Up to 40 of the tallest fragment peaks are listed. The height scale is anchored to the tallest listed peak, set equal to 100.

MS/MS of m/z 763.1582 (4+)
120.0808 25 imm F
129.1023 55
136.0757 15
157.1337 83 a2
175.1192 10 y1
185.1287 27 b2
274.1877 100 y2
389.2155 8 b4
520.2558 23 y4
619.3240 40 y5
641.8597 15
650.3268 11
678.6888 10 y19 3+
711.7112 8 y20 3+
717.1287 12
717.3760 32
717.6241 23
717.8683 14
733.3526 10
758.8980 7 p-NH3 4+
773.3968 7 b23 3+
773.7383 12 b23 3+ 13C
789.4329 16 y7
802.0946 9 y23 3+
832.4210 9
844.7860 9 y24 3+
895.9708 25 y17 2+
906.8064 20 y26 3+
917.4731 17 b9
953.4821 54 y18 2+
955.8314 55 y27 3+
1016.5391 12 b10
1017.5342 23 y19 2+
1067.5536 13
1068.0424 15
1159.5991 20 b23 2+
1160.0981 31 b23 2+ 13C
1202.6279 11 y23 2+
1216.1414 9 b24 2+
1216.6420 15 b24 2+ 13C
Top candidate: AIFGEKAAEVKDTSLRVPSGCTGIVMDVR
Confidence: 0.90
Mods: none
Elemental formula: C131H221N37O42S2
Monoisotopic mass: 3048.5736 Da
Error: +9.8 ppm
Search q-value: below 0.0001
Protein's organism: Akkermansia muciniphila
Measured neutral mass: 3048.604 Da
Residues whose order the peaks leave open: A1-I2, A7-E9, T13-T22, M26-D27

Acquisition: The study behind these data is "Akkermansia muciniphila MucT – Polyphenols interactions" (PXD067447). In terms of species, the sample is from Akkermansia muciniphila ATCC BAA-835. The sample: strain: MucT (ATCC BAA-835); material: cells; medium: basal medium; treatment: vehicle control; time: 12 h. Cleaved with trypsin. Instrument used: Orbitrap Exploris 480. Fragmentation used: HCD.